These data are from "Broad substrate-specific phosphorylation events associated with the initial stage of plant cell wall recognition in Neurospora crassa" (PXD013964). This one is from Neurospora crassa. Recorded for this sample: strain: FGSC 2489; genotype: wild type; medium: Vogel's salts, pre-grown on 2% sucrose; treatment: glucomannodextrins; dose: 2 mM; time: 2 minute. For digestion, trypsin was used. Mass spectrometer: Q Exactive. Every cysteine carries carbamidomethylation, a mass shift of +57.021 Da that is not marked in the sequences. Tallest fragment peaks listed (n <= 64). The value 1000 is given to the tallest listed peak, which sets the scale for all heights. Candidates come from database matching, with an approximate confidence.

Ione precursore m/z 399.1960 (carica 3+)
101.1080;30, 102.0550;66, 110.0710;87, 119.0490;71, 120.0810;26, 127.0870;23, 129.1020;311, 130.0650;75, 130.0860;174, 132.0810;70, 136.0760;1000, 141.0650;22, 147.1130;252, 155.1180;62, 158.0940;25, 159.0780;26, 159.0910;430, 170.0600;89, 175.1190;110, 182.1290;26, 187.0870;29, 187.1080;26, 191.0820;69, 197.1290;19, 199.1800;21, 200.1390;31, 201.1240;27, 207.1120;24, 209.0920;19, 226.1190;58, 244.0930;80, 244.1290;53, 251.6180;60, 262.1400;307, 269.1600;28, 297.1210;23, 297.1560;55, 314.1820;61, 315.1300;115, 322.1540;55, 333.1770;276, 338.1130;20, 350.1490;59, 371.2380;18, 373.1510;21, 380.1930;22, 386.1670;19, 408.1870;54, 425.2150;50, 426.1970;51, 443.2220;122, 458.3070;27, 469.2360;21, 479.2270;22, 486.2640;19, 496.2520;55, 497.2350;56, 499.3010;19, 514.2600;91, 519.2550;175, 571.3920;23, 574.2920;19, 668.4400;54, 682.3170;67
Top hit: KANEAYWADK
Match confidence: 0.99
Mods: none
Theoretical neutral mass: 1194.5669 Da
Cleavages seen: 8 of 9
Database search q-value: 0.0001
Observed mass: 1194.566 Da
Identified fragments:
101.1080	a1+
102.0550	Imm-E
129.1020	y1-H2O+
130.0860	y1-NH3+
136.0760	Imm-Y
147.1130	y1+
159.0910	Imm-W
182.1290	b2-H2O+
200.1390	b2+
244.0930	NE internal
244.1290	y2-H2O+
251.6180	y4-NH3++
262.1400	y2+
297.1210	ANE-H2O internal
297.1560	b3-NH3+
314.1820	b3+
315.1300	ANE internal
322.1540	YW-CO internal
333.1770	y3+
350.1490	YW internal
373.1510	WAD internal
386.1670	ANEA internal
425.2150	b4-H2O+
426.1970	b4-NH3+
443.2220	b4+
486.2640	a5+
496.2520	b5-H2O+
497.2350	b5-NH3+
514.2600	b5+
519.2550	y4+
682.3170	y5+